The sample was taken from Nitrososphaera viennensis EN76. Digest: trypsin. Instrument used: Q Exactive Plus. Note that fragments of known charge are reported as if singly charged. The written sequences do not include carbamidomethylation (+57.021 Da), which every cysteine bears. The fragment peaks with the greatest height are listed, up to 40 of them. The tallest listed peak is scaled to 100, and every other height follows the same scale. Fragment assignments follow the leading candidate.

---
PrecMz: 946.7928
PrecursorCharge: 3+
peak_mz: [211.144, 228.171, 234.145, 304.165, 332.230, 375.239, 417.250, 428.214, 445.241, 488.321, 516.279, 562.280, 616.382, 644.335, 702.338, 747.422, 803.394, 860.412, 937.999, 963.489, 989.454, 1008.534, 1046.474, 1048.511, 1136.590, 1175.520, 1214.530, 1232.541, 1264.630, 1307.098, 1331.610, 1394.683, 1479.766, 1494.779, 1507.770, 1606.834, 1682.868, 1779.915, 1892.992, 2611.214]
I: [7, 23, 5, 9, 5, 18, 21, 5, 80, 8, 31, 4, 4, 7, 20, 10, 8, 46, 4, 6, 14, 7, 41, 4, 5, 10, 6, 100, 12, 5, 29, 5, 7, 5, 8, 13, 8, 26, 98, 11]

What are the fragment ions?
y2+ +SK = 234.145, y4+ +PN = 445.241, y5+ +A = 516.279, y7+ +GE = 702.338, y8+ +T = 803.394, y9+ +G = 860.412, y10+ +E = 989.454, y11+ +G = 1046.474, y12+ +E = 1175.520, y13+ +G = 1232.541, y14+ +V = 1331.610, y25+ = 2611.214, b2+ +VK = 228.171, b3+ +F = 375.239, b4+ +I = 488.321, b5+ +Q = 616.382, b6+ +M = 747.422, b12+ = 1394.683, b13+ +L = 1507.770, b14+ +V = 1606.834, y4-NH3+ = 428.214, y13-H2O+ = 1214.530, b2-NH3+ = 211.144, a13+ = 1479.766

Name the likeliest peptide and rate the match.
VKFIQMTDKGDMLVGEGEGTGEAPNSK
Estimated probability: 99%

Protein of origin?
Uncharacterized protein (NVIE_026960, A0A060HND6), residues 69 to 95.

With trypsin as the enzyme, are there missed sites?
Number missed: 2, directly after K2 and K9.